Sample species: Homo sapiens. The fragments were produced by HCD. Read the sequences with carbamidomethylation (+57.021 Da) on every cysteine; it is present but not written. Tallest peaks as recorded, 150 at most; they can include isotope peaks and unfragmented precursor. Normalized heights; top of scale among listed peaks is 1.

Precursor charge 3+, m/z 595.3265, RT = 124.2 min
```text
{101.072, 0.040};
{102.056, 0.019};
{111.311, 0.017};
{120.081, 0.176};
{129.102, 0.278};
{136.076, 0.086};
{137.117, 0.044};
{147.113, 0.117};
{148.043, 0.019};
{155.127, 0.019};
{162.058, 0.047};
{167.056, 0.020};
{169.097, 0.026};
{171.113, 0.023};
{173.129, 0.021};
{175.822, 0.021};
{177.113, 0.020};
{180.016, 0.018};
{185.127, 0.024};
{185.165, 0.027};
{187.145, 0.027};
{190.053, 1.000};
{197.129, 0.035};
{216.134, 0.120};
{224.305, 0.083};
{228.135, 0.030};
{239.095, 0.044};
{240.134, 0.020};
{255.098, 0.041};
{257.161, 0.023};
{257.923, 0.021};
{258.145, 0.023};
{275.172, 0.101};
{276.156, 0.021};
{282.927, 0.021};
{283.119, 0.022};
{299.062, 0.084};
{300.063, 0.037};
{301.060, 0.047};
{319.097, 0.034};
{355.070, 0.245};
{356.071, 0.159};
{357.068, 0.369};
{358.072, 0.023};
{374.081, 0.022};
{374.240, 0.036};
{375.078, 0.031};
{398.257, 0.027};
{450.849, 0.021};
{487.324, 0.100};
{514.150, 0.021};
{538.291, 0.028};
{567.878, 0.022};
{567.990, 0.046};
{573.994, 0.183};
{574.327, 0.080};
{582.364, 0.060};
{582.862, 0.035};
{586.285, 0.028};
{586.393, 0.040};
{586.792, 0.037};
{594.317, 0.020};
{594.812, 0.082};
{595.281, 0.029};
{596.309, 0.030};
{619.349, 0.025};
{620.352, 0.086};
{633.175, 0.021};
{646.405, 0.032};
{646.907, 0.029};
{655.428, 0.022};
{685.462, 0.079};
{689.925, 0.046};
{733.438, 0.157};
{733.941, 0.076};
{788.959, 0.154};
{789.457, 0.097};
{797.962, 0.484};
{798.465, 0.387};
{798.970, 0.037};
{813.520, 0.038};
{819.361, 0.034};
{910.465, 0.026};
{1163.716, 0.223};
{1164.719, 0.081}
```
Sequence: [+42.0106]-M[+15.9949]ESSKPGPVQVVLVQK
Conf.: 0.99
Mass error: +1.5 ppm
Explained intensity: 64%
Bond coverage: 12 of 15
Source protein: Atlastin-3 (ATL3, Q6DD88)
Residues: 19-34
Taxon: Homo sapiens
Residues the ladder does not order: P6-V9
Labelled peaks:
y1 +K	147.113
y2 +Q	275.172
y3 +V	374.240
y4 +L	487.324
y5 +V	586.393
y6 +V	685.462
y7 +Q	813.520
y11	1163.716
y11++	582.364
y12++ +K	646.405
y13++ +S	689.925
y14++ +S	733.438
y15++ +E	797.962
b1 +[+42.0106]-M[+15.9949]	190.053
b2 +E	319.097
y1-H2O	129.102
y2-H2O	257.161
y2-NH3	258.145
y15-H2O++	788.959
b2-CH4SO	255.098
a1	162.058
prec-CH4SO+++	573.994
int. PV	197.129
int. SK	216.134
int. VQ	228.135
Q immonium	101.072
E immonium	102.056
prec-CH4SO+++ 13C	574.327
y11++ 13C	582.862
y12++ 13C	646.907
y14++ 13C	733.941
y15-H2O++ 13C	789.457
y15++ 13C	798.465
y15++ 13C2	798.970
y11 13C	1164.719